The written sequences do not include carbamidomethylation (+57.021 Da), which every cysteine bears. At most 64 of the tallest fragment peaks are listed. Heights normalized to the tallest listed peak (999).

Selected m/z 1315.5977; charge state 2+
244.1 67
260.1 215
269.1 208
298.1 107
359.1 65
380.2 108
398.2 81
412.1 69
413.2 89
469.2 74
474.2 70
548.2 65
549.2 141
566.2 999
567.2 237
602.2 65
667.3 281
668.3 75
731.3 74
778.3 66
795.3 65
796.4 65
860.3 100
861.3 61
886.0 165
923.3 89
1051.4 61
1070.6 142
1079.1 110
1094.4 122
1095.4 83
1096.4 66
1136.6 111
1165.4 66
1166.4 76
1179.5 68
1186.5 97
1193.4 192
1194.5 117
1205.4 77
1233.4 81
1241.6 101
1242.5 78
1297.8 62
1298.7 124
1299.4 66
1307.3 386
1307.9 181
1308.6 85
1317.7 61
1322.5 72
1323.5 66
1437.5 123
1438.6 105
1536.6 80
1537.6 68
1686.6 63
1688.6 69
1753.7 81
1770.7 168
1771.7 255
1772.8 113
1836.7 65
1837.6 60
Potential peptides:
* MQVDQEEPHVEEQQQQTPAENK(+8) (firm)
PTMs: a heavy SILAC label on K22; Mass error: +0.1 ppm; Bonds covered: 18 of 21; Protein's organism: Homo sapiens; Order not shown by the fragments: M1-Q2, P8-H9, N21-K22
Explained peaks: 260.1 -> b2, 269.1 -> y2, 359.1 -> b3, 380.2 -> y3-18, 398.2 -> y3, 469.2 -> y4, 474.2 -> b4, 548.2 -> y5-18, 549.2 -> y5-17, 566.2 -> y5, 567.2 -> y5 13C, 602.2 -> b5, 667.3 -> y6, 668.3 -> y6 13C, 731.3 -> b6, 778.3 -> y7-17, 795.3 -> y7, 860.3 -> b7, 861.3 -> b7 13C, 886.0 -> y15^2+, 923.3 -> y8, 1051.4 -> y9, 1079.1 -> y18^2+, 1094.4 -> b9, 1095.4 -> b9 13C, 1136.6 -> y19^2+, 1165.4 -> a10, 1179.5 -> y10, 1186.5 -> y20^2+, 1193.4 -> b10, 1194.5 -> b10 13C, 1308.6 -> y11, 1322.5 -> b11, 1323.5 -> b11 13C, 1437.5 -> y12, 1438.6 -> y12 13C, 1536.6 -> y13, 1537.6 -> y13 13C, 1753.7 -> y15-17, 1770.7 -> y15

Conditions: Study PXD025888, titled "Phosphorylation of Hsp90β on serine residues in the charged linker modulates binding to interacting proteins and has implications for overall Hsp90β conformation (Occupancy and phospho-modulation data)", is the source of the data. Species sampled: Homo sapiens. Note that the instrument was Orbitrap Fusion. Low-resolution MS/MS; allow 0.5 m/z on fragment masses.